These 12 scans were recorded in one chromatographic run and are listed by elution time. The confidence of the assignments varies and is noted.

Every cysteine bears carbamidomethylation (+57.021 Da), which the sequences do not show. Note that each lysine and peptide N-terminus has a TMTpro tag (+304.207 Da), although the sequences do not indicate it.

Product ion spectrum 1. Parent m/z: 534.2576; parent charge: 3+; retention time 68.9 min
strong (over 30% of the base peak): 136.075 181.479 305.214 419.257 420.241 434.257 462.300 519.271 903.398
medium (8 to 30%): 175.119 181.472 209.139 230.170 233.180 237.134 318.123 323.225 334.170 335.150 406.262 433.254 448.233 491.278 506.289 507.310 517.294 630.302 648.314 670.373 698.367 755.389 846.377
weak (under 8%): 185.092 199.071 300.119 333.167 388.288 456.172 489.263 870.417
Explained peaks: [(175.119, "y1"), (335.150, "y2"), (448.233, "y3"), (519.271, "y4"), (648.314, "y5"), (846.377, "y7"), (903.398, "y8"), (434.257, "b1"), (698.367, "b3"), (755.389, "b4"), (870.417, "b5"), (318.123, "y2-NH3"), (630.302, "y5-H2O"), (517.294, "b2-H2O"), (406.262, "a1"), (507.310, "a2"), (670.373, "a3"), (199.071, "internal DT[-18.0106]"), (136.075, "immonium Y"), (305.214, "whole tag")]
Candidate: ETYGDT[-18.0106]EAICR (prob. 80%) or ETYGDTE[-18.0106]AICR (prob. 5%) or other (prob. 15%)

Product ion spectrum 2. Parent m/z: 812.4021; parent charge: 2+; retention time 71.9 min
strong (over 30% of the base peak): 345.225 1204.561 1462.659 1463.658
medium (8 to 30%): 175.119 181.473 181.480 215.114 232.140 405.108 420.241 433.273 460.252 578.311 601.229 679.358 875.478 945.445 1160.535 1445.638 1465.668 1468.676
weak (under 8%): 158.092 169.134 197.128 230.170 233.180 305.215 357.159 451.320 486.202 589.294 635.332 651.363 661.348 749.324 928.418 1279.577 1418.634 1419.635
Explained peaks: [(175.119, "y1"), (232.140, "y2"), (345.225, "y3"), (460.252, "y4"), (589.294, "y5"), (749.324, "y6"), (945.445, "y8"), (1204.561, "y11"), (420.241, "b1"), (578.311, "b3"), (679.358, "b4"), (875.478, "b6"), (1279.577, "b9"), (158.092, "y1-NH3"), (215.114, "y2-NH3"), (928.418, "y8-NH3"), (661.348, "b4-H2O"), (651.363, "a4"), (169.134, "internal PV-CO"), (197.128, "internal PV"), (357.159, "internal PVC"), (405.108, "internal CED"), (486.202, "internal PVCE"), (601.229, "internal PVCED"), (305.215, "whole tag")]
Candidate: DGTTPVCEDIGR (prob. 99%)

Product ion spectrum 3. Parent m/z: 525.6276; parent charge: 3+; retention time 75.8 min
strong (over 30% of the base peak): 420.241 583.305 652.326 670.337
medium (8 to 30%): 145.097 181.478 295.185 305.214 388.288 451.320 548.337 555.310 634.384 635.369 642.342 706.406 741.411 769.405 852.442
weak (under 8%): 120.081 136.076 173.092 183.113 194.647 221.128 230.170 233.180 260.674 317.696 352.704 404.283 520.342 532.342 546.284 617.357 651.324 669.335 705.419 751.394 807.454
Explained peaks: [(451.320, "y1"), (520.342, "y2"), (260.674, "y2 2+"), (634.384, "y3"), (317.696, "y3 2+"), (705.419, "y4"), (420.241, "b1"), (583.305, "b2"), (670.337, "b3"), (769.405, "b4"), (617.357, "y3-NH3"), (652.326, "b3-H2O"), (751.394, "b4-H2O"), (852.442, "b5-H2O"), (555.310, "a2"), (642.342, "a3"), (741.411, "a4"), (145.097, "internal TA-CO"), (173.092, "internal TA"), (136.076, "immonium Y"), (305.214, "whole tag")]
Candidate: DYSVTANS[-18.0106]K (prob. 90%)

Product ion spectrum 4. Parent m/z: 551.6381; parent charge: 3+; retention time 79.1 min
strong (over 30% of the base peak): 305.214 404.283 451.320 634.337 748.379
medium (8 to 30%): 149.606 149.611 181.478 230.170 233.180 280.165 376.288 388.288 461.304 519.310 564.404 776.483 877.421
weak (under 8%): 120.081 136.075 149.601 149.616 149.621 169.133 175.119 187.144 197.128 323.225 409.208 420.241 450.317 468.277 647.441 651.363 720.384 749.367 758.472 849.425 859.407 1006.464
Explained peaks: [(451.320, "y1"), (564.404, "y2"), (647.441, "y3"), (776.483, "y4"), (404.283, "b1"), (519.310, "b2"), (634.337, "b3"), (748.379, "b4"), (877.421, "b5"), (1006.464, "b6"), (758.472, "y4-H2O"), (859.407, "b5-H2O"), (376.288, "a1"), (720.384, "a4"), (849.425, "a5"), (169.133, "internal T[-18.0106]I-CO"), (197.128, "internal T[-18.0106]I"), (305.214, "whole tag")]
Candidate: VDDNEET[-18.0106]IK (prob. 90%)

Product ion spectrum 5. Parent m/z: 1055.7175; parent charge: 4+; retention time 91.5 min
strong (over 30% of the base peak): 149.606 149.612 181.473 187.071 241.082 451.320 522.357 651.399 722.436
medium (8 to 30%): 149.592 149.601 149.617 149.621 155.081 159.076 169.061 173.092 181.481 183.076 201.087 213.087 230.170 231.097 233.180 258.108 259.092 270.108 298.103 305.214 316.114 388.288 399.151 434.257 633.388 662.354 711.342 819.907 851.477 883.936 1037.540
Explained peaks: [(451.320, "y1"), (522.357, "y2"), (651.399, "y3"), (722.436, "y4"), (851.477, "y5"), (1037.540, "y7"), (434.257, "b1"), (711.342, "b7 2+"), (633.388, "y3-H2O"), (662.354, "b7-H3PO4 2+"), (819.907, "b10-H3PO4 2+"), (883.936, "b11-H3PO4 2+"), (159.076, "internal EG-CO"), (169.061, "internal EG-H2O"), (173.092, "internal EA-CO"), (183.076, "internal EA-H2O"), (187.071, "internal EG"), (201.087, "internal EA"), (213.087, "internal ET-H2O"), (231.097, "internal ET"), (241.082, "internal EE-H2O"), (258.108, "internal EQ"), (259.092, "internal EE"), (298.103, "internal EGE-H2O"), (316.114, "internal EGE"), (305.214, "whole tag")]
Candidate: EGS[+79.9663]SEKDEGEQEEEEGETEAEGEGEEAEAK (prob. 55%) or EGSS[+79.9663]EKDEGEQEEEEGETEAEGEGEEAEAK (prob. 30%) or other (prob. 15%)

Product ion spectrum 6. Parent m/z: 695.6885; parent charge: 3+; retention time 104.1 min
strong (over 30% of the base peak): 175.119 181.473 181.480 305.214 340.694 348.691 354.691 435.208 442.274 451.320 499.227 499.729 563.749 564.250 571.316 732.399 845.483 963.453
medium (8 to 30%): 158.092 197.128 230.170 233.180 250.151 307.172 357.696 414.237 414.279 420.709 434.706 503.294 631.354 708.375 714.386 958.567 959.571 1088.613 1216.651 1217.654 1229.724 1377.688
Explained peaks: [(175.119, "y1"), (503.294, "y5"), (631.354, "y6"), (732.399, "y7"), (845.483, "y8"), (958.567, "y9"), (1216.651, "y11"), (442.274, "b1"), (571.316, "b2"), (708.375, "b3"), (354.691, "b3 2+"), (434.706, "b4 2+"), (499.227, "b5 2+"), (563.749, "b6 2+"), (158.092, "y1-NH3"), (307.172, "y6-H2O 2+"), (714.386, "y7-H2O"), (357.696, "y7-H2O 2+"), (414.237, "y8-H2O 2+"), (414.279, "a1"), (305.214, "whole tag"), (435.208, "b4 2+ isotope"), (499.729, "b5 2+ isotope"), (564.250, "b6 2+ isotope"), (959.571, "y9 isotope"), (1217.654, "y11 isotope")]
Candidate: HEHCEELLTQALSGR via the M+1 peak (prob. 99%)

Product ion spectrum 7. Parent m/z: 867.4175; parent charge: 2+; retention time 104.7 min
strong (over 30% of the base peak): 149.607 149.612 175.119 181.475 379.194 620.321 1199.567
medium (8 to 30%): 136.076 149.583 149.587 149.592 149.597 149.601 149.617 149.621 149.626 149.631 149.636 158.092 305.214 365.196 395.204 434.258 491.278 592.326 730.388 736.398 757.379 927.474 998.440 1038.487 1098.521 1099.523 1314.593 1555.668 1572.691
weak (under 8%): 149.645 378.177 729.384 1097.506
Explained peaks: [(175.119, "y1"), (395.204, "y3"), (736.398, "y6"), (1199.567, "y10"), (1314.593, "y11"), (998.440, "b6"), (1097.506, "b7"), (158.092, "y1-NH3"), (378.177, "y3-NH3"), (1038.487, "y8-NH3"), (136.076, "immonium Y"), (305.214, "whole tag")]
Candidate: DDGSW[+3.9949]EVIEGYR (prob. 85%) or other (prob. 15%)

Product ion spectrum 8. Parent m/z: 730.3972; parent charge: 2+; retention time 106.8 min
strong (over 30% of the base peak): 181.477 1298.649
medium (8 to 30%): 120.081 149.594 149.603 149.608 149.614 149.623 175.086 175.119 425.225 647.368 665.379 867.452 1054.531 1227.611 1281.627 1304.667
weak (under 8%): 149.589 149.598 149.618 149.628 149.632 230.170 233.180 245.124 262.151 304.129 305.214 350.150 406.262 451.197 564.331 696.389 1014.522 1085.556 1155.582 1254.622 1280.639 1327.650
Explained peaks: [(175.119, "y1"), (262.151, "y2"), (1054.531, "y9"), (406.262, "b1"), (564.331, "b3"), (665.379, "b4"), (867.452, "b5"), (1014.522, "b6"), (1085.556, "b7"), (245.124, "y2-NH3"), (647.368, "b4-H2O"), (451.197, "internal TW[+15.9949]F"), (120.081, "immonium F"), (305.214, "whole tag")]
Candidate: TSATW[+15.9949]FALSR (prob. 90%)

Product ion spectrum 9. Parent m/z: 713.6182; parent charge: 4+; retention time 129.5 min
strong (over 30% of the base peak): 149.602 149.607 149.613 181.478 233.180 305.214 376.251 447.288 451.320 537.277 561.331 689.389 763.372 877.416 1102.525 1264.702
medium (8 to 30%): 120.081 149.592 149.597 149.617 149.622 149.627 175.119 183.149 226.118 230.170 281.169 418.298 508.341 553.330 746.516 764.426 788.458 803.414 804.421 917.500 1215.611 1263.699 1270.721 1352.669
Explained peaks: [(175.119, "y1"), (537.277, "y4"), (763.372, "y6"), (877.416, "y7"), (1102.525, "y9"), (1215.611, "y10"), (1352.669, "y11"), (376.251, "b1"), (447.288, "b2"), (561.331, "b3"), (689.389, "b4"), (788.458, "b5"), (917.500, "b6"), (226.118, "internal PQ"), (120.081, "immonium F"), (305.214, "whole tag")]
Candidate: AANQVEETLHTHLPQNPETNFR via the M+1 peak (prob. 99%)

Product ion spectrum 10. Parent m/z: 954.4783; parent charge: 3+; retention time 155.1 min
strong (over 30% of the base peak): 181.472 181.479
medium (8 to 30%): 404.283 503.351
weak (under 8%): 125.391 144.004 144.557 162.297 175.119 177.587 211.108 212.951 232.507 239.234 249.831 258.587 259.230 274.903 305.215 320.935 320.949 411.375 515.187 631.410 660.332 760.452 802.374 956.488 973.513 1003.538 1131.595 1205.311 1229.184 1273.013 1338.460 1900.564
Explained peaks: [(175.119, "y1"), (660.332, "y5"), (404.283, "b1"), (503.351, "b2"), (631.410, "b3"), (760.452, "b4"), (1003.538, "b6"), (1131.595, "b7"), (305.215, "whole tag")]
Candidate: VVQEENQHMQM[+15.9949]TIQALQDELR via the M+1 peak (prob. 50%) or VVQEENQHM[+15.9949]QMTIQALQDELR via the M+1 peak (prob. 40%) or other (prob. 10%)

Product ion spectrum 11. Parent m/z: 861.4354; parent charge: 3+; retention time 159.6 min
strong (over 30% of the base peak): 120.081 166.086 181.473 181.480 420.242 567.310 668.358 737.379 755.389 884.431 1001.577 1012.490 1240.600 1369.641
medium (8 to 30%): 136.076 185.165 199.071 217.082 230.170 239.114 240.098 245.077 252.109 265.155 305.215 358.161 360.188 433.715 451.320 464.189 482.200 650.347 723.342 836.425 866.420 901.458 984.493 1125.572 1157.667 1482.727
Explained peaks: [(166.086, "y1"), (265.155, "y2"), (420.242, "b1"), (567.310, "b2"), (668.358, "b3"), (755.389, "b4"), (884.431, "b5"), (1012.490, "b6"), (1125.572, "b7"), (1240.600, "b8"), (1369.641, "b9"), (1482.727, "b10"), (650.347, "b3-H2O"), (737.379, "b4-H2O"), (866.420, "b5-H2O"), (984.493, "a6"), (199.071, "internal SE-H2O"), (217.082, "internal SE"), (239.114, "internal HT"), (245.077, "internal DE"), (252.109, "internal NH"), (358.161, "internal IDE"), (482.200, "internal NHTE"), (120.081, "immonium F"), (305.215, "whole tag")]
Candidate: DFTSEQIDEILQNHTEIVF (prob. 99%)

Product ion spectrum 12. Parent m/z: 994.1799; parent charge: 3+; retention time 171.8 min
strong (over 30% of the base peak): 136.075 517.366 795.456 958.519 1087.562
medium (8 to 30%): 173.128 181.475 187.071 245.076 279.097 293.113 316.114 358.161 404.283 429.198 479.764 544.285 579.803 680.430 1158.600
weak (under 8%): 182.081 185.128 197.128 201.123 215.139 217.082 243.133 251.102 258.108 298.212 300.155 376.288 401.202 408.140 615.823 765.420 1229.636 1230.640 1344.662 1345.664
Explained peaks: [(182.081, "y1"), (404.283, "b1"), (517.366, "b2"), (680.430, "b3"), (795.456, "b4"), (958.519, "b5"), (1087.562, "b6"), (1158.600, "b7"), (1229.636, "b8"), (1344.662, "b9"), (376.288, "a1"), (173.128, "internal TV-CO"), (185.128, "internal LA"), (187.071, "internal AD"), (197.128, "internal IT-H2O"), (201.123, "internal TV"), (215.139, "internal IT"), (217.082, "internal SE"), (243.133, "internal EL"), (245.076, "internal DE"), (251.102, "internal YD-CO"), (258.108, "internal AAD"), (279.097, "internal YD"), (293.113, "internal YE"), (298.212, "internal LAL"), (300.155, "internal LAD"), (316.114, "internal ADE"), (358.161, "internal DEL"), (401.202, "internal SELA"), (408.140, "internal DYE"), (429.198, "internal LADE"), (136.075, "immonium Y"), (1230.640, "b8 isotope"), (1345.664, "b9 isotope")]
Candidate: VLYDYEAADSSELALLADELITVY (prob. 90%)

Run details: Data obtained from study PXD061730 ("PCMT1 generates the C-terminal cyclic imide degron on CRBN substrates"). Organisms in this study: Homo sapiens and Mus musculus. Sample conditions: run type: fraction series; material: hippocampus; tmt channels: wild type and Crbn knockout mice (4 each); fraction: 4. For digestion, trypsin was used. These are HCD spectra acquired on Orbitrap Eclipse.